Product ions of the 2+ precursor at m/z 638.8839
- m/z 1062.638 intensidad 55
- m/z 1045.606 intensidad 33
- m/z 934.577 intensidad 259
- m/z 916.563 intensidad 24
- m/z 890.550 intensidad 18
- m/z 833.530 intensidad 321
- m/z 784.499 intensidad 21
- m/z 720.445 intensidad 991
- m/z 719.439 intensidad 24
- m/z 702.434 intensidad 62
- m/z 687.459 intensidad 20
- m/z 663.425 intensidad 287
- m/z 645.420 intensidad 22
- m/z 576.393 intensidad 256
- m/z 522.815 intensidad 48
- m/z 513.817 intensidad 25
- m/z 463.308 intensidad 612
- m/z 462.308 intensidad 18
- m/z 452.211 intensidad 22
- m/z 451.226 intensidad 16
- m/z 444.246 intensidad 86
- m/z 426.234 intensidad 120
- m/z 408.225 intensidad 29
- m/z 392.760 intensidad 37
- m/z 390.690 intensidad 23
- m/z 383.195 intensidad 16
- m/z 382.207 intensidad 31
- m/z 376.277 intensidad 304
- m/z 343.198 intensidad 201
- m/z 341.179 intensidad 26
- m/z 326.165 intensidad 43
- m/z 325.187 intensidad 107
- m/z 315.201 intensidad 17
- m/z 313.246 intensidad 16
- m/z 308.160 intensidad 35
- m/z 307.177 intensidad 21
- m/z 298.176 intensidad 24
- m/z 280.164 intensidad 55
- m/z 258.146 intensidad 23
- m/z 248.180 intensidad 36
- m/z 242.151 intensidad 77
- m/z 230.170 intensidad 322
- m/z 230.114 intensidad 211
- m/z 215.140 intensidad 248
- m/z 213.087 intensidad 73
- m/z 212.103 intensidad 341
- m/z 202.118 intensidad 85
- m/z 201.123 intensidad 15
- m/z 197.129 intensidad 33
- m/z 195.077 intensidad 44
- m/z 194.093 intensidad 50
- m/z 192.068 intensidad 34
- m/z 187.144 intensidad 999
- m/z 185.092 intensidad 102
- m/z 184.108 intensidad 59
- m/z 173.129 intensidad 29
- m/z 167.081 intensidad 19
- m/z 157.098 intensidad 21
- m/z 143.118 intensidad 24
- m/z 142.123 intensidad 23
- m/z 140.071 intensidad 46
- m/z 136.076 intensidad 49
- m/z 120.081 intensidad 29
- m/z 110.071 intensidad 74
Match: TIQTLGSLSK(+229.16) (good)
Formula: C53[13C]4H102N13[15N]O18; Share of listed intensity explained: 84%; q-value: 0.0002; Organism: Mus musculus; Order taken from the database: T1-I2
Assignments: internal SL-CO 173.129 | a2 187.144 | b2-H2O 197.129 | internal SL 201.123 | internal QT-CO 202.118 | internal QT-H2O 212.103 | b2 215.140 | internal QT 230.114 | whole tag 230.170 | internal IQ 242.151 | internal LGS 258.146 | a3 315.201 | b3-H2O 325.187 | b3 343.198 | y1 376.277 | b4-H2O 426.234 | b4 444.246 | y2 463.308 | y8-H2O++ 522.815 | y3 576.393 | y4-H2O 645.420 | y4 663.425 | y5-H2O 702.434 | y5 720.445 | y6 833.530 | y7-H2O 916.563 | y7 934.577 | y8-NH3 1045.606 | y8 1062.638

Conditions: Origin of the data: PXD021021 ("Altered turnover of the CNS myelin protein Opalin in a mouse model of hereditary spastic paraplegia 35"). Source species: Mus musculus. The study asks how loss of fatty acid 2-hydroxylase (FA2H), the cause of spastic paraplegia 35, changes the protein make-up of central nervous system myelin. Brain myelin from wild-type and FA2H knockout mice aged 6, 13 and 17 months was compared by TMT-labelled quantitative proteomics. Experimental condition: material: brain myelin; mixed conditions: wild type and FA2H knockout at 6, 13 and 17 months. Proteins were subjected to digestion with trypsin. MS instrument: LTQ Orbitrap Velos. The peak lists were processed by MaxQuant, which moves fragments of known charge to their 1+ m/z.